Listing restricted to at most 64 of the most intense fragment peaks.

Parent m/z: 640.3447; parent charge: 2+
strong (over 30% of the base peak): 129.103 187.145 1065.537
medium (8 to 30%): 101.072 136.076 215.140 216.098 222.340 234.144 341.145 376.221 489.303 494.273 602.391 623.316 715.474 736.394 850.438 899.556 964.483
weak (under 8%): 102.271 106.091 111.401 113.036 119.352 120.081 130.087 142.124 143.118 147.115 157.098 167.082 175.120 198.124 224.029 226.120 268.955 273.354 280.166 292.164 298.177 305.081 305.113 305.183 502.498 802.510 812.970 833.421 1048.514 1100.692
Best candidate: TITNNLEATFR [fairly high, 90%]
Theoretical neutral mass: 1278.6568 Da | Precursor mass error: +14.1 ppm | Explained intensity: 48% | Backbone bonds with an ion: 7 of 10 | Protein: 50S ribosomal protein L1 (SMACR_05129, A0A8S8ZSV4) | Protein positions: 204-214 | Species: Sordaria macrospora
Fragment assignments: 120.081 -> Imm-F; 175.120 -> y1; 187.145 -> a2; 215.140 -> b2; 216.098 -> int TN; 298.177 -> b3-H2O; 494.273 -> y4; 623.316 -> y5; 736.394 -> y6; 833.421 -> y7-NH3; 850.438 -> y7; 964.483 -> y8; 1048.514 -> y9-NH3; 1065.537 -> y9

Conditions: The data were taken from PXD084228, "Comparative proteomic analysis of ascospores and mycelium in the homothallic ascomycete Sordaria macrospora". Biological source: Sordaria macrospora. The study compares the proteomes of wild-type Sordaria macrospora sexual spores (ascospores) and vegetative mycelium to understand spore stress resistance. Three biological replicates per stage were analysed by label-free quantitative LC-MS after gel fractionation of each sample. The sample: genotype: wild type; medium: SWG medium. Proteins were cut into peptides with trypsin. The instrument was Q Exactive HF, and the fragmentation method was HCD.